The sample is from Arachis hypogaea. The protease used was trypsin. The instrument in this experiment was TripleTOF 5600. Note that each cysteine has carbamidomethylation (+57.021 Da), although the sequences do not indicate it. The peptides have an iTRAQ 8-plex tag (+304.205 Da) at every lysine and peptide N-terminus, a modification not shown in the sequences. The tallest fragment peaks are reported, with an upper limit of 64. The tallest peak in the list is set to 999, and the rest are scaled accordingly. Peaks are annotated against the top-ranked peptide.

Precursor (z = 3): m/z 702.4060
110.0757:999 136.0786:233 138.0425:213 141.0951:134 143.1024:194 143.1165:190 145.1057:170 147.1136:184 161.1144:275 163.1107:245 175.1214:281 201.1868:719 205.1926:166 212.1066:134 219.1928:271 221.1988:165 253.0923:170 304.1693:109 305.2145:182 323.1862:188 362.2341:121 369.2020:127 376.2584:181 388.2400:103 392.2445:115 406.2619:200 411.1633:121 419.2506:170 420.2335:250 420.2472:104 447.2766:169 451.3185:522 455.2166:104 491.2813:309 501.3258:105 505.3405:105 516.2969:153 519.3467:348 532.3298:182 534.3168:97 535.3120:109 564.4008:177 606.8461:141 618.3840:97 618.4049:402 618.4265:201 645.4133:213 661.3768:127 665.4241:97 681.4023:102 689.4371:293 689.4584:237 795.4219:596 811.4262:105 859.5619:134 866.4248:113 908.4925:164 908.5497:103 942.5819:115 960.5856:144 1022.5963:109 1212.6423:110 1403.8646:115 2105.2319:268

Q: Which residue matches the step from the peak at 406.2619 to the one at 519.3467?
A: Observed difference: 113.0848. Matching residue: leucine or isoleucine (L/I). Residue mass: 113.0841.

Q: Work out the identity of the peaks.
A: 305.2145: cleaved tag | 406.2619: b1 | 411.1633: internal GTHD | 447.2766: y5++ | 451.3185: y1 | 501.3258: b2-H2O | 519.3467: b2 | 564.4008: y2 | 606.8461: b9++ | 618.4049: b3 | 689.4584: b4 | 859.5619: b6 | 942.5819: b7-H2O | 960.5856: b7 | 2105.2319: precursor

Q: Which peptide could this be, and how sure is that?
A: TLVAIGTHDLDTLK
Reliability: very high, 99%
Alternatives: none

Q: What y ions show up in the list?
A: y1, y2 and y5.

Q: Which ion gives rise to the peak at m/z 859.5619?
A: Ion: b6. m/z: 859.5619. Corresponds to the first 6 residues (TLVAIG), charge 1+.

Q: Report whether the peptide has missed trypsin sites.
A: Missed cleavages: none.